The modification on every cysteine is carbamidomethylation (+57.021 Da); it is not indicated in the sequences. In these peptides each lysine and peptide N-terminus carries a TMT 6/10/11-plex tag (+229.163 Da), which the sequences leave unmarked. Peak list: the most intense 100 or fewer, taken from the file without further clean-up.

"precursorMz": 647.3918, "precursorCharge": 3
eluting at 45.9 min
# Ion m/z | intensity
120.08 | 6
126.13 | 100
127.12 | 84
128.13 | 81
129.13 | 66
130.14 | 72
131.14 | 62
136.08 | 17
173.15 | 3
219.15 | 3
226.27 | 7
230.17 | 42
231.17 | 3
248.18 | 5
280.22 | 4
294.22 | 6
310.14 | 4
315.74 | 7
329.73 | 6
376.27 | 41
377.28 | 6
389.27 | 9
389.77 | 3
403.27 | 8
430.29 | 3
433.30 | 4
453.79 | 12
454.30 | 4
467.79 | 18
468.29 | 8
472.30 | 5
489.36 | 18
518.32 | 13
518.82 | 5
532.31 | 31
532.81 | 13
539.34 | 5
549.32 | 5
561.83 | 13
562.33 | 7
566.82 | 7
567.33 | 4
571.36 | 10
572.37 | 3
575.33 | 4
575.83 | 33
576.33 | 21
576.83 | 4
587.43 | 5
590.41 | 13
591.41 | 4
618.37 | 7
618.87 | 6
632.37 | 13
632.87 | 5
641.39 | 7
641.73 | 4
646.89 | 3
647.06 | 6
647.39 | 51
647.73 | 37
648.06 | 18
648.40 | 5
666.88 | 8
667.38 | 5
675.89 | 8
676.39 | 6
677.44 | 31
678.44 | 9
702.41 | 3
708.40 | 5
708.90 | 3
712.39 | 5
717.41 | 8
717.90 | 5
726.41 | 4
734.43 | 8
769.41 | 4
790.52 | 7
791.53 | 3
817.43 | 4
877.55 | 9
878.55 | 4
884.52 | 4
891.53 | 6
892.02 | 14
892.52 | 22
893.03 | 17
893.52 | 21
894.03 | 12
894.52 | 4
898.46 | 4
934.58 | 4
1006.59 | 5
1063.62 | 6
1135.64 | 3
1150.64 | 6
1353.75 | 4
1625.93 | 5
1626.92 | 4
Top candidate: KAFEESLSTLK
Chance of being right: 99%
PTMs: only the fixed ones; Calculated monoisotopic mass: 1939.1599 Da; Matched intensity: 76%; Bonds covered: 10 of 10; Source protein: Endothelin-converting enzyme 1 (ECE1, P42892); Location: 473-483; Measured neutral mass: 1939.154 Da
Labelled peaks: tag reporter (126.13), tag reporter (127.12), tag reporter (128.13), tag reporter (130.14), tag reporter (129.13), tag reporter (131.14), p+++ (647.39), intact tag (230.17), y1 (376.27), p+++ isotope (647.73), b6++ (575.83), y4 (677.44), b5++ (532.31), b6++ isotope (576.33), p+++ 2nd isotope (648.06), b4++ (467.79), y2 (489.36), y3 (590.41), b7++ (632.37), b5++ isotope (532.81), y6 (877.55), y4 isotope (678.44), b8++ (675.89), b3++ (403.27), b9-H2O++ (717.41), b4++ isotope (468.29), b8-H2O++ (666.88), b6-H2O++ (566.82), y5 (790.52), p-H2O+++ (641.39), b1++ (294.22), b2++ (329.73), b6 (1150.64), b8++ isotope (676.39), y1 isotope (377.28), b5 (1063.62), imm(F) (120.08), p+++ 3rd isotope (648.40), y7 (1006.59), b7++ isotope (632.87), b1 (587.43), b8-H2O++ isotope (667.38), b9-H2O++ isotope (717.90), b6-H2O++ isotope (567.33), y6 isotope (878.55), b6++ 2nd isotope (576.83), b9++ (726.41), y10 (1353.75), y3 isotope (591.41), p-H2O+++ isotope (641.73), b4 (934.58), intact tag isotope (231.17), y5 isotope (791.53), y8 (1135.64)

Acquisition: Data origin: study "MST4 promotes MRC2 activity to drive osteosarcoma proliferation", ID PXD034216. Source organism: Homo sapiens. Sample details: strain: SaOS-2; material: osteosarcoma cells; tmt mix: MST4 overexpression and empty vector control, three replicates each. Protein cleavage by trypsin. Instrument = Orbitrap Fusion; fragmentation = HCD.